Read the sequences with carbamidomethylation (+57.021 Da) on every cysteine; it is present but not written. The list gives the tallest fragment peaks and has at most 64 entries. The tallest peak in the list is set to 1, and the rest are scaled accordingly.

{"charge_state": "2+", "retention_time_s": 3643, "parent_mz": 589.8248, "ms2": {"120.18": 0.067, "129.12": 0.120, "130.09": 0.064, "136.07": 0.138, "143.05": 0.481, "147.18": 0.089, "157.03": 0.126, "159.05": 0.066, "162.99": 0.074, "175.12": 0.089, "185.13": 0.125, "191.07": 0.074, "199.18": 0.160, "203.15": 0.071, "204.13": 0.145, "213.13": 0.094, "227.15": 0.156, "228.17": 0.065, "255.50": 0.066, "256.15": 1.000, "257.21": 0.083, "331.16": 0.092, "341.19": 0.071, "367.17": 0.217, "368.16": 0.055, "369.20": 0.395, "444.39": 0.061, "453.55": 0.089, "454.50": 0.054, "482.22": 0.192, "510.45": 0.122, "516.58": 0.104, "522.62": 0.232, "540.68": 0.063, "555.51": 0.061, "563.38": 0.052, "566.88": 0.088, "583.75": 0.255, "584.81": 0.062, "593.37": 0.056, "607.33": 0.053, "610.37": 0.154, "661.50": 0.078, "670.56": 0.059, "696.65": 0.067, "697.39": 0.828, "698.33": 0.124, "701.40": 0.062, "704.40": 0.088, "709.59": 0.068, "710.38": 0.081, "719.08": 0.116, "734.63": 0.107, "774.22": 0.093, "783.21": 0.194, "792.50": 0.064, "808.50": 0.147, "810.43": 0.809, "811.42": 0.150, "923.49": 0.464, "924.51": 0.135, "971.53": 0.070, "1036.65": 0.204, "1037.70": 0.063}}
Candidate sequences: {"(+43.01)-VLLLSQDYGK": "90%"}
Mods: carbamylation on the N-terminus
Bonds covered: 8 of 9
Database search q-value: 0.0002
Organism: Mus musculus
Observed mass: 1177.635 Da
Residues the ladder does not order: L4-S5
Annotation: y1-H2O = 129.12; Y immonium = 136.07; b1 = 143.05; y1 = 147.18; y2 = 204.13; b2 = 256.15; a3 = 341.19; y3 = 367.17; y3 isotope = 368.16; b3 = 369.20; y4 = 482.22; y5 = 610.37; y6 or b6 = 697.39; y7-H2O = 792.50; y7 = 810.43; y7 isotope = 811.42; y8 = 923.49; y8 isotope = 924.51; y9 = 1036.65; y9 isotope = 1037.70

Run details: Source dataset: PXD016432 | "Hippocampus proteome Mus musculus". The biological material was derived from Mus musculus. Protease for the digest: trypsin. Acquisition: HCD on Orbitrap Fusion ETD. MS2 resolution: low (0.5 m/z tolerance).